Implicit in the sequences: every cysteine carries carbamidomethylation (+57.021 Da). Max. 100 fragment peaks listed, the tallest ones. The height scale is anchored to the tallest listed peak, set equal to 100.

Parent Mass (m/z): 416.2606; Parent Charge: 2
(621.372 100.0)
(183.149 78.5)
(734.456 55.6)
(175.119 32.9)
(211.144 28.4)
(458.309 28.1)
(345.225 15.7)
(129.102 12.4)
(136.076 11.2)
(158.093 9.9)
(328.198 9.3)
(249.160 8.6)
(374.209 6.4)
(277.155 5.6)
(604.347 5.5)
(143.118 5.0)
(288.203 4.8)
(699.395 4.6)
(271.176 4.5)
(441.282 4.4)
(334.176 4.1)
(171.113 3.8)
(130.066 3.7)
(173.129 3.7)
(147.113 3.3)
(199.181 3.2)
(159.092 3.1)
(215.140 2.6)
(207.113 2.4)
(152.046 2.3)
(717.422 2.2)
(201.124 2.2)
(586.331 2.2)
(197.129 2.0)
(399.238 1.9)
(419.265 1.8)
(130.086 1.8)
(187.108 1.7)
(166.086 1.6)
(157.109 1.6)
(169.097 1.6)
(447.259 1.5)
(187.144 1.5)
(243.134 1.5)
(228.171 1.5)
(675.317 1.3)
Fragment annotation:
  175.119 y1+ +R
  288.203 y2+ +L
  345.225 y3+ +G
  458.309 y4+ +I
  621.372 y5+ +Y
  734.456 y6+ +L
  211.144 b2+ +PL
  374.209 b3+ +Y
  157.109 y1-H2O+
  158.093 y1-NH3+
  271.176 y2-NH3+
  328.198 y3-NH3+
  441.282 y4-NH3+
  604.347 y5-NH3+
  183.149 a2+
  143.118 IG-CO internal
  171.113 IG internal
  249.160 LY-CO internal
  277.155 LY internal
  334.176 YIG internal
  447.259 LYIG internal
  136.076 imm(Y)
Peptide candidates: {"PLYIGLR": "almost certain, 99%"}
Mods: none | Formula: C40H66N10O9 | Error: +6.3 ppm | Intensity explained: 87% | Bond coverage: 6 of 6 | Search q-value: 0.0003 | Species: Homo sapiens | Observed mass: 830.507 Da | Peptide ends: one end was not made by the enzyme | Order taken from the database: none

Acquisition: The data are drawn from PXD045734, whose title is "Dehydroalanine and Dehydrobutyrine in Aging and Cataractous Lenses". In terms of species, the sample is from Homo sapiens. Conditions of this sample: material: lens fiber cells; extract: urea-insoluble fraction; lens region: cortex. Protease for the digest: trypsin. Mass spectrometer: Q Exactive. Fragmentation method: HCD.